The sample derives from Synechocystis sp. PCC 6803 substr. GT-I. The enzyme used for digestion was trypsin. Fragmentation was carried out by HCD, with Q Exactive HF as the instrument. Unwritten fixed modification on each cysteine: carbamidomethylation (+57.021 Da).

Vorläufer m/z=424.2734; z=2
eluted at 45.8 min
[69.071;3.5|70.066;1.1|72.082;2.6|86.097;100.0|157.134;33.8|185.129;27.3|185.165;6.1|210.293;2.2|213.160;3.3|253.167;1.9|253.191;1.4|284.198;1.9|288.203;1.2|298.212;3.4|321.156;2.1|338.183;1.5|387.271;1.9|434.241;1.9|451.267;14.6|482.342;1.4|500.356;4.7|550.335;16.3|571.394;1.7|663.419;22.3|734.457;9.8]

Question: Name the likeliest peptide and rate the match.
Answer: IALVLRY - 99%

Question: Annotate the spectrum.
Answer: V immonium at 72.082 | L/I immonium at 86.097 | a2 at 157.134 | b2 at 185.129 | internal-LV-CO at 185.165 | internal-LV at 213.160 | internal-ALV at 284.198 | b3 at 298.212 | y2-NH3 at 321.156 | y2 at 338.183 | y3-NH3 at 434.241 | y3 at 451.267 | internal-LVLR at 482.342 | y4 at 550.335 | y5 at 663.419 | y6 at 734.457